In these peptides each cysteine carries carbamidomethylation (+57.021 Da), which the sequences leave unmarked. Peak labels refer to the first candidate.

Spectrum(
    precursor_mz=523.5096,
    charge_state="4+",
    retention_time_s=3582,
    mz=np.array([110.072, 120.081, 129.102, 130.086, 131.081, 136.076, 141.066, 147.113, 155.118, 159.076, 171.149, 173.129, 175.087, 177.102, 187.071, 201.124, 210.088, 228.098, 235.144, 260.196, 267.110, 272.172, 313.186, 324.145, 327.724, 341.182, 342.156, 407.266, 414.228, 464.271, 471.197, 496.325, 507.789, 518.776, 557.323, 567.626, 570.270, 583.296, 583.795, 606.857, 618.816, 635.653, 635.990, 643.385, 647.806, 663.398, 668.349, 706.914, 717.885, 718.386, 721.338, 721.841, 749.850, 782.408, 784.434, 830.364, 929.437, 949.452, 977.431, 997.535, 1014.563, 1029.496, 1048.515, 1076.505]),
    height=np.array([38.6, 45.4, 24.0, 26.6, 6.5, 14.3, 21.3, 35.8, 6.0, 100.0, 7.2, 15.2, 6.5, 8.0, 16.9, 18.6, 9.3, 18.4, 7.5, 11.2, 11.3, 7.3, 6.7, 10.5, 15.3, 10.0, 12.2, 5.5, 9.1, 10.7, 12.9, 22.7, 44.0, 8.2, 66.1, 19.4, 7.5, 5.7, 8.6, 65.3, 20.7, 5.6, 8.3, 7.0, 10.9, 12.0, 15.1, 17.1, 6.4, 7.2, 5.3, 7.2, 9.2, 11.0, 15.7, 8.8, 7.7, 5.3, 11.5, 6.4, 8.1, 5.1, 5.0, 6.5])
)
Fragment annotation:
147.11,y1
260.20,y2
407.27,y3
518.78,y8^2
583.30,y9^2
618.82,y10^2
668.35,y11^2
717.89,y12^2
782.41,y13^2
567.63,y14^3
635.65,y16^3
187.07,b2
129.10,y1-H2O
130.09,y1-NH3
159.08,a2
342.16,int. GFH
471.20,int. GFHE
110.07,immonium H
120.08,immonium F
635.99,y16^3 13C
718.39,y12^2 13C
Possible identities:
1. DAGFHEVVAEDRTEQFIK | 99%
Theoretical neutral mass: 2090.0069 Da
Precursor mass error: +1.2 ppm
Backbone bonds with an ion: 11 of 17
Order not fixed by the main ion series: D1-A2, G3-F4, D11-Q15

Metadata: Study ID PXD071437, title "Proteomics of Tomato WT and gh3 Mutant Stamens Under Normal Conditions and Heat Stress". Species sampled: Solanum lycopersicum. Sample conditions: strain: Micro-Tom; material: stamens from 10 mm floral buds. The proteins underwent trypsin digestion. The instrument used was Q Exactive.